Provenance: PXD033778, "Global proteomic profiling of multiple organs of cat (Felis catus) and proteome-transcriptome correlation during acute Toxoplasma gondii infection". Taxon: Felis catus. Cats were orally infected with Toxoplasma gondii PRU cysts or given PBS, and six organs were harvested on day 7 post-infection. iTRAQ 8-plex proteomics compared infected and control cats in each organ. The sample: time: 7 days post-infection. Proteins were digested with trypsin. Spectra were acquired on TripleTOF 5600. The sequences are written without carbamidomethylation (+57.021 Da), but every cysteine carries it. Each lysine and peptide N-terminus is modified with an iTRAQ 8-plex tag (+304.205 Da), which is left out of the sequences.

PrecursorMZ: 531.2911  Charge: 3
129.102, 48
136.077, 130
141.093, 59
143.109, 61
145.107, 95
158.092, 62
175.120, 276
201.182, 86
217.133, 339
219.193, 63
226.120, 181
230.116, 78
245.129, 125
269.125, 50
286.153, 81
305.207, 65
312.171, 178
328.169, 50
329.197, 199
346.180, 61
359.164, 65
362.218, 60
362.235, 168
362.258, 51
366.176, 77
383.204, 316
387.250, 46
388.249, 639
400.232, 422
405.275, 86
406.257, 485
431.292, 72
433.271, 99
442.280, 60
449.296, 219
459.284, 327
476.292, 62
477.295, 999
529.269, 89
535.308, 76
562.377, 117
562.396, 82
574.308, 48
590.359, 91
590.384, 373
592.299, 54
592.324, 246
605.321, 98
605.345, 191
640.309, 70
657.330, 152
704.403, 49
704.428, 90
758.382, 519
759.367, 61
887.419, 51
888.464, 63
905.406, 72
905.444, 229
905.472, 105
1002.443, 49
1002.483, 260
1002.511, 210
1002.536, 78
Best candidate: TEGPAQVYLPGR (prob. 98%)
Molecular formula: C64[13C]7H114N19[15N]O21 | Theoretical neutral mass: 1590.8673 Da | Mass error: -9.9 ppm | Matched intensity: 22% | Observed mass: 1590.851 Da | Order not shown by the fragments: P4-Q6, P10-G11
Peak assignments:
m/z 406.26: b1
m/z 175.12: y1
m/z 592.32: b3
m/z 329.20: y3
m/z 605.35: y5
m/z 226.12: int(GPA)
m/z 312.17: y3-NH3
m/z 136.08: Imm-Y
m/z 535.31: b2
m/z 888.46: b6
m/z 158.09: y1-NH3
m/z 442.28: y4
m/z 704.40: y6
m/z 574.31: b3-H2O
Likely co-fragmented peptide: TAIPFTQEPQR (3+, m/z 531.30): y3 400.23, b2 477.30, b3 590.38, y5 657.33, y6 758.38